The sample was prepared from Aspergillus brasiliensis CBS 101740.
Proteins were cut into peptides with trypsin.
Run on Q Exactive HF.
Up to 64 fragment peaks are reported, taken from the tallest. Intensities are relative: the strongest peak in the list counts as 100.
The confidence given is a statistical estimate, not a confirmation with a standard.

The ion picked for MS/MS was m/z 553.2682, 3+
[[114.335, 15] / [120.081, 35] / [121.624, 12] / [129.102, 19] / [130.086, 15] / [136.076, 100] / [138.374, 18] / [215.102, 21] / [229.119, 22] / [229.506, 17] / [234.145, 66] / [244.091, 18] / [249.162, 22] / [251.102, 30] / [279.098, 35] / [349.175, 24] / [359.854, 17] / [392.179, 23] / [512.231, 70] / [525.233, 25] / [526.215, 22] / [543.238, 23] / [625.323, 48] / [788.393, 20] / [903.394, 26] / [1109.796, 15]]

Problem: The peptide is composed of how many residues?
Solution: The peptide has 14 residues.

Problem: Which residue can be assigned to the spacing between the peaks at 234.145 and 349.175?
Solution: The separation is 115.030, consistent with aspartate (D) at residue mass 115.027.

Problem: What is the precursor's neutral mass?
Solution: Applying (m/z − 1.00728) × 3 yields 1656.783 Da.

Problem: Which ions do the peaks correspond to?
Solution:
234.145  y2+ +SK
349.175  y3+ +D
512.231  y4+ +Y
625.323  y5+ +I
788.393  y6+ +Y
903.394  y7+ +D
244.091  b2+ +QD
543.238  b5+ +VEA
129.102  y1-H2O+
130.086  y1-NH3+
525.233  b5-H2O+
526.215  b5-NH3+
215.102  DV internal
229.119  VE internal
251.102  DY-CO internal
279.098  DY internal
392.179  DYI internal
136.076  immonium Y

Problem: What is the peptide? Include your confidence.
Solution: QDVEALVDYIYDSK, very strong

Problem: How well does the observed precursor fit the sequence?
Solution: We calculate m/z 553.2700, so the error is -3.3 ppm.